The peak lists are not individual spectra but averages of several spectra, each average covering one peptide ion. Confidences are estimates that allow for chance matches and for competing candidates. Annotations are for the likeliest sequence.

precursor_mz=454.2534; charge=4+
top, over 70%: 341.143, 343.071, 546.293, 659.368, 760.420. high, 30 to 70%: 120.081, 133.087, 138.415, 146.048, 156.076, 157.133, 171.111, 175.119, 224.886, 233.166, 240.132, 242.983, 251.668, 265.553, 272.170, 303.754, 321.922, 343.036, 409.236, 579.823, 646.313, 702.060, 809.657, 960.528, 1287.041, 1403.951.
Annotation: y1 = 175.119; y2 = 272.170; y3 = 409.236; y4 = 546.293; y5 = 659.368; y6 = 760.420; y8 = 960.528; y10++ = 579.823; a2 = 157.133
What it could be: {"IAPSSSLPTSLTIHHPR": "99%"}
Modifications: none | Molecular formula: C80H132N24O24 | Theoretical neutral mass: 1812.9846 Da | Share of listed intensity explained: 35% | Protein match: Desmoglein-1 (DSG1, Q02413) | Position in protein: 899-915 | Species: Homo sapiens

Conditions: Species sampled: Homo sapiens. Precursor fragmentation: HCD.